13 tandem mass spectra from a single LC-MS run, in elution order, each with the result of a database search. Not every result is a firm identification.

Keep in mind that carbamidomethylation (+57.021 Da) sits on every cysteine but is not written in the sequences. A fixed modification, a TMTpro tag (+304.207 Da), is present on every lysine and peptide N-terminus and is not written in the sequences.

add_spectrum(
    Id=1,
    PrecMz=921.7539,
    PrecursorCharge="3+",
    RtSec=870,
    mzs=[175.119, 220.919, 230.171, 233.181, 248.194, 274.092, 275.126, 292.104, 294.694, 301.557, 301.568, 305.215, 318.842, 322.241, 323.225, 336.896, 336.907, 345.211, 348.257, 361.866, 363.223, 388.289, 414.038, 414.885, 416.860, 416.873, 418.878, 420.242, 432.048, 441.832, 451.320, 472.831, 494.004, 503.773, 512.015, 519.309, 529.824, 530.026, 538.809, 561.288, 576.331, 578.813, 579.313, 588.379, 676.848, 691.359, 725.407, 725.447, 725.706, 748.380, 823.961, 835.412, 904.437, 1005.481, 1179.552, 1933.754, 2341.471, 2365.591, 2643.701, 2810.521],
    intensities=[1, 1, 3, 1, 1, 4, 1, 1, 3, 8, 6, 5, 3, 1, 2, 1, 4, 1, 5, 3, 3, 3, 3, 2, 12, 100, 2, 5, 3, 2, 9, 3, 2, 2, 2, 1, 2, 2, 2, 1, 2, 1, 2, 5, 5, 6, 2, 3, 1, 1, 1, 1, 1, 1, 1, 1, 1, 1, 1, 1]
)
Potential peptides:
- DVGDGSSTSSTGSTDS(ph)PDHHK selected as M+1 (prob. 95%)
Peak annotations: 451.320 [y1], 691.359 [b4], 420.242 [b1], 305.215 [intact tag], 588.379 [y2], 363.223 [y3^2+], 294.694 [y2^2+], 503.773 [y6-H3PO4^2+], 576.331 [b3], 1179.552 [b10-H2O], 835.412 [b6], 561.288 [y7-H3PO4^2+], 519.309 [b2], 748.380 [b5], 904.437 [b7-H2O], 1005.481 [b8-H2O]

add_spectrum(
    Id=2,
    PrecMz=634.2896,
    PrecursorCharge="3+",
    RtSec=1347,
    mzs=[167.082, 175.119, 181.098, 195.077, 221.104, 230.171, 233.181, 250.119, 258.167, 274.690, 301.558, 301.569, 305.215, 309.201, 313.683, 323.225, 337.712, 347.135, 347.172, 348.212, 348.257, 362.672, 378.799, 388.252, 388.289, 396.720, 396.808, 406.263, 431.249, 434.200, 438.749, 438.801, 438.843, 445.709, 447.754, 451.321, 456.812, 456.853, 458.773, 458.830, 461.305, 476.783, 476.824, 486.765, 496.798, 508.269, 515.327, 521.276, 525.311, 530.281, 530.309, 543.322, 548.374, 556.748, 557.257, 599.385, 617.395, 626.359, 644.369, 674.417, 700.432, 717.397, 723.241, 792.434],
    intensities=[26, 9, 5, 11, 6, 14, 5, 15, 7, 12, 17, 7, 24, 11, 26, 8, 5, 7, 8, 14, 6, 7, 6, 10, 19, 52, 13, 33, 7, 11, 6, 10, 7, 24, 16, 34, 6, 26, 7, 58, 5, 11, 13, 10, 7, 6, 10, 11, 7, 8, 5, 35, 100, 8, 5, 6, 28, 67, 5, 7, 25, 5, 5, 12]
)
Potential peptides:
- THT(ph)PS(ph)PTS(ph)PK (prob. 98%)
Peak annotations: 548.374 [y2], 626.359 [b3-H3PO4], 543.322 [b2], 451.321 [y1], 406.263 [b1], 617.395 [y3-H3PO4], 313.683 [b3-H3PO4^2+], 445.709 [b5-H3PO4^2+], 305.215 [intact tag], 274.690 [y2^2+], 309.201 [y3-H3PO4^2+], 515.327 [a2], 362.672 [b3^2+], 525.311 [b2-H2O]

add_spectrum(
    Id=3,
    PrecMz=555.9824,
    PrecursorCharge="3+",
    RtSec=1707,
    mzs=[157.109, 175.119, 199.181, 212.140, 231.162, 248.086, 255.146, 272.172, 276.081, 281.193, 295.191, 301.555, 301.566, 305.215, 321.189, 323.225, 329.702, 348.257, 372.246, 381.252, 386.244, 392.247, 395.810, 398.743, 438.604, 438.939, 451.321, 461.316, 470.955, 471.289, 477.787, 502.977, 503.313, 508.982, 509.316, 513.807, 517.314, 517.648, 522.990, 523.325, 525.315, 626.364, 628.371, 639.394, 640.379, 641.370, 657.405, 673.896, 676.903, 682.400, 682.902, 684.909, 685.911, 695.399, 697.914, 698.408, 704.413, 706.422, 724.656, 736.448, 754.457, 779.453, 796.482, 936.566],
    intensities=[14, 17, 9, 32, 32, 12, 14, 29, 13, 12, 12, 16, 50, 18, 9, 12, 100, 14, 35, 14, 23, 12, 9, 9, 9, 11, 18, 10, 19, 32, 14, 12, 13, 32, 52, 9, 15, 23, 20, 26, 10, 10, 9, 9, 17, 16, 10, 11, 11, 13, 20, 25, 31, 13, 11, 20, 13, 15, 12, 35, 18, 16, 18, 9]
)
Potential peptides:
- RQS(ph)LPASIRPR selected as M+1 (prob. 35%)
- something unlisted (prob. 65%)
Peak annotations: 329.702 [b3-H3PO4^2+], 231.162 [b1^2+], 272.172 [y2], 523.325 [prec-H3PO4^3+ iso1], 386.244 [b4-H3PO4^2+], 522.990 [prec-H3PO4^3+], 796.482 [y7], 305.215 [intact tag], 175.119 [y1], 779.453 [y7-NH3], 157.109 [y1-H2O], 255.146 [y2-NH3], 682.400 [y6-NH3], 295.191 [b2^2+], 525.315 [PASIR internal], 461.316 [b1], 398.743 [y7^2+], 513.807 [b7-H3PO4^2+]

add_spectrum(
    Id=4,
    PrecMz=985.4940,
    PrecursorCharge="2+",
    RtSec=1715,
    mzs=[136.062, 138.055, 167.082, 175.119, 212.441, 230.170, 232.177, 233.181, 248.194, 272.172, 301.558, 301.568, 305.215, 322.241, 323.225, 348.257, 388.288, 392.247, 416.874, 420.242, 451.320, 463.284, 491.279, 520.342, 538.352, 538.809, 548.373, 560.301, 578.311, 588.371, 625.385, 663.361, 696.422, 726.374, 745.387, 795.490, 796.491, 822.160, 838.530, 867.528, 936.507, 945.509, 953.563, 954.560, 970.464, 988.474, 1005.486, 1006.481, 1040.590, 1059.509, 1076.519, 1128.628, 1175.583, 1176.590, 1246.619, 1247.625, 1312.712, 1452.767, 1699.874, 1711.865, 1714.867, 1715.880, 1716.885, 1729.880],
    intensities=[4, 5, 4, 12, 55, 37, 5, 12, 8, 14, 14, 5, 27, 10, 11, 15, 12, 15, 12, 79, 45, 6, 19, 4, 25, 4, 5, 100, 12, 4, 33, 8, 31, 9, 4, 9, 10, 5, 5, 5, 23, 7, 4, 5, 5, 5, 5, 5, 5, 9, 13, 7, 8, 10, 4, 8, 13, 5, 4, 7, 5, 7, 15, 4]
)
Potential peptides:
- DASPS(ph)SSSAVASSK selected as M+1 (prob. 40%)
- DASPSS(ph)SSAVASSK selected as M+1 (prob. 35%)
- DAS(ph)PSSSSAVASSK selected as M+1 (prob. 20%)
Positional isomers that this scan does not fully resolve.
Peak annotations (first sequence): 560.301 [b3-H2O], 420.242 [b1], 451.320 [y1], 625.385 [y3], 696.422 [y4], 305.215 [intact tag], 538.352 [y2], 491.279 [b2], 392.247 [a1], 1076.519 [b9-H3PO4], 578.311 [b3], 796.491 [y5 iso1], 1176.590 [b10-H3PO4 iso1], 795.490 [y5], 1175.583 [b10-H3PO4], 1247.625 [b11-H3PO4 iso1], 463.284 [a2], 1006.481 [b8-H3PO4 iso1], 954.560 [y7 iso1], 1005.486 [b8-H3PO4], 1040.590 [y8], 520.342 [y2-H2O], 1246.619 [b11-H3PO4], 953.563 [y7]

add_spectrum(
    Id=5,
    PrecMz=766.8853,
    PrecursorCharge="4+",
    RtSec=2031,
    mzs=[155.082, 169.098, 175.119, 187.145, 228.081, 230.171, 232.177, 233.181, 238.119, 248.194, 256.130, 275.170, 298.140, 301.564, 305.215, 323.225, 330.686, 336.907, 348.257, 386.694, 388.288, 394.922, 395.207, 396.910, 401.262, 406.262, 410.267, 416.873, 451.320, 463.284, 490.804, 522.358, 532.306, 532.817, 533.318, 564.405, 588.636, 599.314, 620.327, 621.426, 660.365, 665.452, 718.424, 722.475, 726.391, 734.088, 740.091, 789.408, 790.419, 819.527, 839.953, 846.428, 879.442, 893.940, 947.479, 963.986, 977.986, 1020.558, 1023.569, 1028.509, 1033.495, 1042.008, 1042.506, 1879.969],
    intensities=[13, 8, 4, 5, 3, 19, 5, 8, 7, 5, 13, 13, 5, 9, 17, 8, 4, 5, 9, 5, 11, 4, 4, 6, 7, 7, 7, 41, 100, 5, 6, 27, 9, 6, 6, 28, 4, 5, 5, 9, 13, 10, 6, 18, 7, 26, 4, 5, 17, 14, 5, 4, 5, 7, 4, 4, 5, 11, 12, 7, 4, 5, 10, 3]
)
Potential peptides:
- TGS(ph)QEGTSM(ox)EGSRPAAPAEPGTLK selected as M+1 (prob. 95%)
Peak annotations: 451.320 [y1], 564.405 [y2], 722.475 [y4], 305.215 [intact tag], 790.419 [b5-H3PO4 iso1], 819.527 [y5], 660.365 [b4-H3PO4], 256.130 [PGT internal], 665.452 [y3], 532.306 [b3-H3PO4], 238.119 [PGT-H2O internal], 406.262 [b1], 401.262 [y5-H2O^2+], 410.267 [y5^2+], 298.140 [PAE internal], 789.408 [b5-H3PO4], 463.284 [b2], 846.428 [b6-H3PO4], 947.479 [b7-H3PO4]

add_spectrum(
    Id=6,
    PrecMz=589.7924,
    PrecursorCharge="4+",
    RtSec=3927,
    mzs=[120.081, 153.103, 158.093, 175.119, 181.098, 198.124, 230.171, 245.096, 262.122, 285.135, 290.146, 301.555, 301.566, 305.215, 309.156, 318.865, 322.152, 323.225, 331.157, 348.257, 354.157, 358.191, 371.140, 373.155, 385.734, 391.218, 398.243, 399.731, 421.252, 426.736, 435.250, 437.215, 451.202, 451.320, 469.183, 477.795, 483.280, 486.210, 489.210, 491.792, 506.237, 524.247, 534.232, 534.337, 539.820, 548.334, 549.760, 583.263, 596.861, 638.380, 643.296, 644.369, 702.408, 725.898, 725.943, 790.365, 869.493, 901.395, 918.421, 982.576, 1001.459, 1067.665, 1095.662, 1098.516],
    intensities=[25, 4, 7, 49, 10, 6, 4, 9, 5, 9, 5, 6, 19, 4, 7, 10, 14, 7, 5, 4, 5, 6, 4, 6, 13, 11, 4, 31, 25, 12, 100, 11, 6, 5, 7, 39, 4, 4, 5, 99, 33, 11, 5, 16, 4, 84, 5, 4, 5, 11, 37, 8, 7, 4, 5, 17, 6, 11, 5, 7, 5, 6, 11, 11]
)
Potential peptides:
- REAHAILPM(ox)QFHS(ph)FDR selected as M+1 (prob. 99%)
Peak annotations: 435.250 [b5^2+], 491.792 [b6^2+], 548.334 [b7^2+], 175.119 [y1], 643.296 [y5-H3PO4], 506.237 [y4-H3PO4], 399.731 [b4^2+], 120.081 [immonium F], 790.365 [y6-H3PO4], 322.152 [y5-H3PO4^2+], 426.736 [b5-NH3^2+], 437.215 [y3], 391.218 [b4-NH3^2+], 1095.662 [b7], 285.135 [FH internal], 245.096 [PM(ox) internal], 644.369 [b3-NH3], 158.093 [y1-NH3], 982.576 [b6], 1067.665 [a7], 373.155 [PM(ox)Q internal], 869.493 [b5], 918.421 [y7-H3PO4], 596.861 [b8^2+], 290.146 [y2], 371.140 [y5^2+], 483.280 [b6-NH3^2+], 305.215 [intact tag], 725.898 [b10-NH3^2+], 398.243 [b8^3+], 539.820 [b7-NH3^2+]

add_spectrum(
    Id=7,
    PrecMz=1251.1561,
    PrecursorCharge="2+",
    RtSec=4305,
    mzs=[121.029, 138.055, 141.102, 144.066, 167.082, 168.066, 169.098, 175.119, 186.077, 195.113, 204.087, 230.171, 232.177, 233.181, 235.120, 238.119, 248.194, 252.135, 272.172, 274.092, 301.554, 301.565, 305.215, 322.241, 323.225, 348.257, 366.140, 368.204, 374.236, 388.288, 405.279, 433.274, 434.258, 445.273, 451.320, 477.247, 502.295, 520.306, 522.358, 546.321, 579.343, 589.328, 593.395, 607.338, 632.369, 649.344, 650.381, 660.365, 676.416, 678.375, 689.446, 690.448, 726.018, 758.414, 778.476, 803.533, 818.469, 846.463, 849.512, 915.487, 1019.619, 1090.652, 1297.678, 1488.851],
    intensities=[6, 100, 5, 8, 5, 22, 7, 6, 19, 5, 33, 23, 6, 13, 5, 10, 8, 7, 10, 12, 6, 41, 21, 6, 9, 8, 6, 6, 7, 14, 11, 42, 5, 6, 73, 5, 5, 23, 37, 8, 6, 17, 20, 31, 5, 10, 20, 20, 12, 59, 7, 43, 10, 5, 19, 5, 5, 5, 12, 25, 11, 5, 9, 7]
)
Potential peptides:
- QSSAPAS(ph)PAASAAGLAGQAAK selected as M+1 (prob. 95%)
Peak annotations: 451.320 [y1], 678.375 [b4], 433.274 [b1], 522.358 [y2], 607.338 [b3], 915.487 [b7-H3PO4], 520.306 [b2], 305.215 [intact tag], 650.381 [a4], 660.365 [b4-H2O], 593.395 [y3], 778.476 [y5], 589.328 [b3-H2O], 849.512 [y6], 1019.619 [y8], 405.279 [a1], 169.098 [AP internal], 579.343 [a3], 1090.652 [y9], 846.463 [b6], 141.102 [AP-CO internal], 818.469 [a6], 502.295 [b2-H2O]

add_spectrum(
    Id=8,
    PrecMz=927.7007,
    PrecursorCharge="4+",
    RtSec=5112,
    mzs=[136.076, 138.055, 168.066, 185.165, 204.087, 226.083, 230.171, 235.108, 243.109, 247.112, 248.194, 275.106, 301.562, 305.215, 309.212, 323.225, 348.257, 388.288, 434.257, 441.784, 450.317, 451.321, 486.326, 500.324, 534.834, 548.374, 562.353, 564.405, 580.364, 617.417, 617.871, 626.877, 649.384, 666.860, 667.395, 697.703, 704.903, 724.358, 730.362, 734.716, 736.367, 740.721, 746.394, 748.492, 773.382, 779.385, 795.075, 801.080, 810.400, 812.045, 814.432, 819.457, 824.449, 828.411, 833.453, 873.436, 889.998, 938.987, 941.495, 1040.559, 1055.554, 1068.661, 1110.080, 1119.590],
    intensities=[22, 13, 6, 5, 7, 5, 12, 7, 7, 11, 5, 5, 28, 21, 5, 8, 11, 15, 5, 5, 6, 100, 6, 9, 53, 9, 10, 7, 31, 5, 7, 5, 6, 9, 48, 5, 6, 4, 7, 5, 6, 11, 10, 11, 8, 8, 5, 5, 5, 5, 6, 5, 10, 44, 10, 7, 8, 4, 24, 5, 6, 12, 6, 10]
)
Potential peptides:
- RRPVSVS(ph)PS(ph)SSQEISEN(deam)QYAVICSEK selected as M+1 (prob. 25%)
- RRPVSVS(ph)PSSS(ph)QEISENQYAVICSEK selected as M+2 (prob. 15%)
- RRPVSVS(ph)PS(ph)SSQEISENQYAVICSEK selected as M+2 (prob. 15%)
- RRPVSVS(ph)PSS(ph)SQEISENQYAVICSEK selected as M+2 (prob. 15%)
- something unlisted (prob. 30%)
Peak annotations (first sequence): 451.321 [y1], 534.834 [b7-H3PO4^2+], 667.395 [y3], 580.364 [y2], 136.076 [immonium Y], 305.215 [intact tag], 1068.661 [b7-H3PO4], 562.353 [y2-H2O], 666.860 [b9-H3PO4^2+], 500.324 [b6^2+], 235.108 [YA internal], 649.384 [y3-H2O], 810.400 [y4-NH3], 617.417 [b2], 309.212 [b2^2+], 812.045 [b18^3+], 441.784 [b5-H2O^2+], 938.987 [b14-H3PO4^2+]

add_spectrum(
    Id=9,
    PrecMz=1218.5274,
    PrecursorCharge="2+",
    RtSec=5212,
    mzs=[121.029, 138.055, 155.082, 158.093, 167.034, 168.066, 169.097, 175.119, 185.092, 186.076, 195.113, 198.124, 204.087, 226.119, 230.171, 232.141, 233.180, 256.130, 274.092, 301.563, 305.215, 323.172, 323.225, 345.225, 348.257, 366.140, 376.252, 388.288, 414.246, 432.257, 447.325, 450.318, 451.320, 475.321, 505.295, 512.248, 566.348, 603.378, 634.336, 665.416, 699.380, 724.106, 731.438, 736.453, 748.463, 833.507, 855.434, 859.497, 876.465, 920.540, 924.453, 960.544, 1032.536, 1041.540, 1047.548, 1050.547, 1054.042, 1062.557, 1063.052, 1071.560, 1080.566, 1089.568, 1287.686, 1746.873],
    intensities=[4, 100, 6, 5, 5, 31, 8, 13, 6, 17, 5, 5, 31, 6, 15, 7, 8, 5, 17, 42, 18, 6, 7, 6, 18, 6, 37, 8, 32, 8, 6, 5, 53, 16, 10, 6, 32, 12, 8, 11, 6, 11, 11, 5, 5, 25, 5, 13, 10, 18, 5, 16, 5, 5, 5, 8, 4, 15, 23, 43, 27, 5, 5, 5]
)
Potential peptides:
- AEELES(ph)RVSSS(ph)GLDS(ph)LGR (prob. 30%)
- AEELESRVS(ph)SS(ph)GLDS(ph)LGR (prob. 20%)
- AEELES(ph)RVSS(ph)SGLDS(ph)LGR (prob. 15%)
- AEELESRVS(ph)S(ph)SGLDS(ph)LGR (prob. 10%)
- something unlisted (prob. 25%)
Positional isomers that this scan does not fully resolve.
Peak annotations (first sequence): 376.252 [b1], 414.246 [y4-H3PO4], 305.215 [intact tag], 348.257 [a1], 175.119 [y1], 876.465 [b5], 505.295 [b2], 634.336 [b3], 232.141 [y2], 699.380 [y7-H3PO4], 345.225 [y3], 158.093 [y1-NH3], 1287.686 [b9-H3PO4]

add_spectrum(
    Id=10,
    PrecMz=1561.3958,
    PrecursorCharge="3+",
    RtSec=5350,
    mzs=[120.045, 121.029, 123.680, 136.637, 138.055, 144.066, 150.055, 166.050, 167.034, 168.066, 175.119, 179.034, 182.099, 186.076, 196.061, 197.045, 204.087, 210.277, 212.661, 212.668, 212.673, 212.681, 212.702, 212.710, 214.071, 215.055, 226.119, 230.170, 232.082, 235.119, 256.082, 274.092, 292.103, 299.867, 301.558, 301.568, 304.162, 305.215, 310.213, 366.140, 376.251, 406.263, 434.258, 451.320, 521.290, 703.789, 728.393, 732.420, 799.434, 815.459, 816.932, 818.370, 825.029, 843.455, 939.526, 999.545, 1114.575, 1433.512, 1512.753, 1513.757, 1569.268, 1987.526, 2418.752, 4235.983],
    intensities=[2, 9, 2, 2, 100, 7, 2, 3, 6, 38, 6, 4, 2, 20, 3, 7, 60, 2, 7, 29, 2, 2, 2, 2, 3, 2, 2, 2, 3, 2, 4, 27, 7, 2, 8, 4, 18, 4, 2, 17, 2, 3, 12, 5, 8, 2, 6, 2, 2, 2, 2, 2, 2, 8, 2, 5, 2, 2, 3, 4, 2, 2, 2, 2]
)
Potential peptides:
- ESPPQPPADDGAEEPGSETSDAKST(ph)PTAEDVTAPLVDER selected as M+1 (prob. 40%)
- ESPPQPPADDGAEEPGSETS(ph)DAKSTPTAEDVTAPLVDER selected as M+1 (prob. 15%)
- ESPPQPPADDGAEEPGS(ph)ETSDAKSTPTAEDVTAPLVDER selected as M+1 (prob. 15%)
- ESPPQPPADDGAEEPGSETSDAKS(ph)TPTAEDVTAPLVDER selected as M+1 (prob. 10%)
- something unlisted (prob. 20%)
Positional isomers that this scan does not fully resolve.
Peak annotations (first sequence): 304.162 [y2], 434.258 [b1], 843.455 [b5], 521.290 [b2], 175.119 [y1], 728.393 [y6], 999.545 [y9], 1513.757 [y14 iso1], 305.215 [intact tag], 1512.753 [y14], 406.263 [a1], 815.459 [a5], 799.434 [y7], 1114.575 [y10]

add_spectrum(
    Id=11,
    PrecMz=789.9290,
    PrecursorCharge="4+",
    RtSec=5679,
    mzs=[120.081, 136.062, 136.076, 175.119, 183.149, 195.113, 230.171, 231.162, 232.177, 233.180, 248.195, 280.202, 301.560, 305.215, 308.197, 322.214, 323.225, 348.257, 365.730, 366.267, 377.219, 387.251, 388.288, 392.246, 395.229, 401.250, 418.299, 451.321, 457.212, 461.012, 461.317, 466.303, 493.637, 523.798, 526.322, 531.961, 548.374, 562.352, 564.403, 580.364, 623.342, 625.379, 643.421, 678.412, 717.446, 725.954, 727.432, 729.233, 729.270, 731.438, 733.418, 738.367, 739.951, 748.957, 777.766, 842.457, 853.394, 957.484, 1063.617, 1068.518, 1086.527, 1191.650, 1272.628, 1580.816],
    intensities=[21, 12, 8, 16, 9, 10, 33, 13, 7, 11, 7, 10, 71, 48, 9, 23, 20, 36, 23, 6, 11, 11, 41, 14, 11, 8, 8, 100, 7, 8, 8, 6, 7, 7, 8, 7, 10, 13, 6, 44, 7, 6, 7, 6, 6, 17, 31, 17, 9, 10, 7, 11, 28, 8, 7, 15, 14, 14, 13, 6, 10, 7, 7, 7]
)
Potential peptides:
- RLS(ph)SASTGKPPLSVEDDFEK selected as M+1 (prob. 95%)
Peak annotations: 451.321 [y1], 305.215 [intact tag], 580.364 [y2], 727.432 [y3], 739.951 [b9-H3PO4^2+], 322.214 [b3-H3PO4^2+], 365.730 [b4-H3PO4^2+], 120.081 [immonium F], 842.457 [y4], 957.484 [y5], 231.162 [b1^2+], 562.352 [y2-H2O], 395.229 [PPLS internal], 1086.527 [y6], 308.197 [PPL internal], 401.250 [b5-H3PO4^2+], 461.317 [b1], 1272.628 [y8], 643.421 [b3-H3PO4], 623.342 [PPLSVE internal], 523.798 [b8-H3PO4^2+], 1068.518 [y6-H2O], 678.412 [STGK internal]

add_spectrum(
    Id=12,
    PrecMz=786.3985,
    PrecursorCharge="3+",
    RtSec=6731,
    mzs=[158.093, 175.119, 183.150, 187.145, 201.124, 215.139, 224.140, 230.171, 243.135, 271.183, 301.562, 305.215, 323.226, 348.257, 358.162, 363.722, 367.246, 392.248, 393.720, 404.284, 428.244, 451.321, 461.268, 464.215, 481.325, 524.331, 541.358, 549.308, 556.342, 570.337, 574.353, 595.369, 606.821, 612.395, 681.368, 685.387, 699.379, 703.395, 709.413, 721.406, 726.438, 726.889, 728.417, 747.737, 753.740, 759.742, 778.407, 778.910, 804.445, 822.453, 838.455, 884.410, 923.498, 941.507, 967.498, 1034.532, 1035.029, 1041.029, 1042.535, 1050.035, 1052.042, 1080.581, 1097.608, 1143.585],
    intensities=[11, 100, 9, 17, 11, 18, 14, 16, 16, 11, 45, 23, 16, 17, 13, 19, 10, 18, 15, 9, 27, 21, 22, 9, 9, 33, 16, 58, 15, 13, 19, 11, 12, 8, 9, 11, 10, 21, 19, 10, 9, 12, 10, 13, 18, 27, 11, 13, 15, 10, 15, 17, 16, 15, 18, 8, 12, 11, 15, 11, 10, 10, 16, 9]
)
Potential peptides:
- SS(ph)LETLEDIEENAPLRR selected as M+1 (prob. 90%)
- S(ph)SLETLEDIEENAPLRR selected as M+1 (prob. 5%)
Positional isomers that this scan does not fully resolve.
Peak annotations (first sequence): 175.119 [y1], 549.308 [y9^2+], 524.331 [y4-NH3], 428.244 [y7^2+], 305.215 [intact tag], 461.268 [b2-H3PO4], 703.395 [b4-H3PO4], 363.722 [y6^2+], 574.353 [b3-H3PO4], 709.413 [y6-NH3], 215.139 [TL internal], 392.248 [b1], 967.498 [y8-NH3], 187.145 [TL-CO internal], 884.410 [b5-H2O], 243.135 [LE internal], 541.358 [y4], 1097.608 [y9], 804.445 [b5-H3PO4], 838.455 [y7-NH3], 358.162 [LED internal], 778.910 [y13^2+ iso1], 606.821 [y10^2+], 158.093 [y1-NH3], 271.183 [y4^2+], 595.369 [y5-NH3], 778.407 [y13^2+], 1080.581 [y9-NH3], 367.246 [PLR internal], 726.438 [y6], 612.395 [y5]

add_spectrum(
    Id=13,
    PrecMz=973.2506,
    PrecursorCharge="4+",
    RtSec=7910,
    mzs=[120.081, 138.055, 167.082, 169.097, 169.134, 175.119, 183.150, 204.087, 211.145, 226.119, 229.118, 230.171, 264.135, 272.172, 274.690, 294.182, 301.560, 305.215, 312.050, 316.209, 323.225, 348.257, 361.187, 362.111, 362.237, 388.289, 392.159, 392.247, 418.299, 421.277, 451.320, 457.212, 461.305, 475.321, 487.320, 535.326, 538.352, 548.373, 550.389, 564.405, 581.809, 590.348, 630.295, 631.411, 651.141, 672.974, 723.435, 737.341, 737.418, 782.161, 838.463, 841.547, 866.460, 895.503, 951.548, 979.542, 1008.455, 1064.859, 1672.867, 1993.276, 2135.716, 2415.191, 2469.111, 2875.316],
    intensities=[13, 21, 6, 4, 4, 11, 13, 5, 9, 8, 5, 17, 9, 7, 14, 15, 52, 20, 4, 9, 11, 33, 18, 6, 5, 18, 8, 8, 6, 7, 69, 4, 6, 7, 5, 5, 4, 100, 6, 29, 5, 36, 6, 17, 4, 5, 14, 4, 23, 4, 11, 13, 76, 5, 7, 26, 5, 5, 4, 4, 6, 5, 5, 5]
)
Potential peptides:
- GLDFEIPPPSPPLNLHELSGPAEGT(ph)PLT(ph)PK selected as M+1 (prob. 45%)
- GLDFEIPPPS(ph)PPLNLHELSGPAEGTPLT(ph)PK selected as M+1 (prob. 30%)
- GLDFEIPPPSPPLNLHELS(ph)GPAEGTPLT(ph)PK selected as M+1 (prob. 10%)
Positional isomers that this scan does not fully resolve.
Peak annotations (first sequence): 548.373 [y2], 866.460 [b5], 451.320 [y1], 590.348 [b3], 979.542 [b6], 737.418 [b4], 305.215 [intact tag], 631.411 [y3-H3PO4], 274.690 [y2^2+], 841.547 [y5-H3PO4], 120.081 [immonium F], 183.150 [IP-CO internal], 838.463 [a5], 211.145 [IP internal], 316.209 [y3-H3PO4^2+], 226.119 [GPA internal], 392.159 [T(ph)PL internal], 475.321 [b2], 421.277 [y5-H3PO4^2+], 951.548 [a6], 535.326 [PPLNL internal], 229.118 [LD internal], 362.237 [b1], 169.097 [PA internal]

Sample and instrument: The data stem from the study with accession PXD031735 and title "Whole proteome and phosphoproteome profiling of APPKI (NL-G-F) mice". The sample originates from Mus musculus. Brains lysed, digested, labeled with 16 TMT tags and pooled; basic pH RP fractionation, 95% phosphopeptide enrichment and 5% whole proteome; nano-LC 2.5 h (proteome) or 4 h (phospho) gradient on Q Exactive HF. Experimental condition: material: brain. Digestion of the proteins employed trypsin. MS2 spectra: HCD, acquired on Q Exactive HF.